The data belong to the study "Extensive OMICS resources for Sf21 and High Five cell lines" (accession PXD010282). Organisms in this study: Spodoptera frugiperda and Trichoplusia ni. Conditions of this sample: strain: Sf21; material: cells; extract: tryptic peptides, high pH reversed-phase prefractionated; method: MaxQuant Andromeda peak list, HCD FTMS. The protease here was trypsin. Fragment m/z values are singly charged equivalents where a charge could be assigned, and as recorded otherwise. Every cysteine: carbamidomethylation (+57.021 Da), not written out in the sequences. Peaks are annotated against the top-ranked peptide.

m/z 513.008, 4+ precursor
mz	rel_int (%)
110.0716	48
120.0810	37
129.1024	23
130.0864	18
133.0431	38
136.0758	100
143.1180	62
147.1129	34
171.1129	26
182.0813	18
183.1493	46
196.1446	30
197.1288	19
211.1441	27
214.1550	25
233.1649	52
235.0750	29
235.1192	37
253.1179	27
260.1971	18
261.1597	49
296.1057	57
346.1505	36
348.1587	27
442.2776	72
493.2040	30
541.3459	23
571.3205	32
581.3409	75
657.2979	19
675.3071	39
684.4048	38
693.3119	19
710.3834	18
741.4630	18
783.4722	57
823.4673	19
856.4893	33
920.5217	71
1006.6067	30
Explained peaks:
m/z 147.1129: y1 +K
m/z 260.1971: y2 +L
m/z 581.3409: y5 +PSH
m/z 710.3834: y6 +E
m/z 823.4673: y7 +L
m/z 920.5217: y8 +P
m/z 235.1192: b2 +HP
m/z 493.2040: b4 +EE
m/z 129.1024: y1-H2O
m/z 130.0864: y1-NH3
m/z 346.1505: b3-H2O
m/z 675.3071: b6-H2O
m/z 110.0716: imm H
m/z 133.0431: imm C(cam)
m/z 136.0758: imm Y
Rank 1: HPEELSLCYPLEPSHLK
Est. probability: 0.99
Mods: only the fixed ones | Molecular formula: C92H141N23O28S | Matched intensity: 41% | Bond coverage: 8 of 16 | Observed mass: 2048.003 Da | Order not fixed by the main ion series: H1-P2, L5-Y9, P13-H15